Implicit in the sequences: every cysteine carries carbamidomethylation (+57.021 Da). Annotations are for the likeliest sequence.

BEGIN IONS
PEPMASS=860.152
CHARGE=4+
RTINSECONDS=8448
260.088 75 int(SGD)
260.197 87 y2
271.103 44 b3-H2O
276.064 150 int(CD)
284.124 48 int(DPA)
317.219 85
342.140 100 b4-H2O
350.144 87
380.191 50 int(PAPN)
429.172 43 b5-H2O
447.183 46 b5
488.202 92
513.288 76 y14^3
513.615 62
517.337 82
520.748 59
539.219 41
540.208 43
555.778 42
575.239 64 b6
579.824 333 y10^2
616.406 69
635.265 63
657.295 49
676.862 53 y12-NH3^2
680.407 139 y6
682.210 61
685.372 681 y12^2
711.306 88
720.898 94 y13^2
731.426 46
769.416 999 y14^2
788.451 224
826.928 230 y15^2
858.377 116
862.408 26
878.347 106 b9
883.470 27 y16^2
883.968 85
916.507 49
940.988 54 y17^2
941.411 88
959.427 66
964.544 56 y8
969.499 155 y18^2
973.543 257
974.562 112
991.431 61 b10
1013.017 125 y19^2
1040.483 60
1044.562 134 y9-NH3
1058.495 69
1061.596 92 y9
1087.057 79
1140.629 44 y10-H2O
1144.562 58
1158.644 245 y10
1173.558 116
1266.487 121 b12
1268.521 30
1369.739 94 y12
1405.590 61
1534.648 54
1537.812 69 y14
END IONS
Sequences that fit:
1. NSSASQSTDLCDFSGDLDPAPNPPHFPSHVIK (firm)
Modified residues: only the fixed ones
Theoretical neutral mass: 3436.5630 Da
Matched intensity: 65%
Bonds covered: 18 of 31
Observed mass: 3436.579 Da

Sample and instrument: Sample species: Homo sapiens. Experimental condition: material: peripheral blood mononuclear cell nuclear extract; treatment: none (nuclear proteome); extract: nuclear extract, FASP digest; method: label-free, SAX fractionation; fraction: SAX pH 3. How were the ions fragmented? By HCD.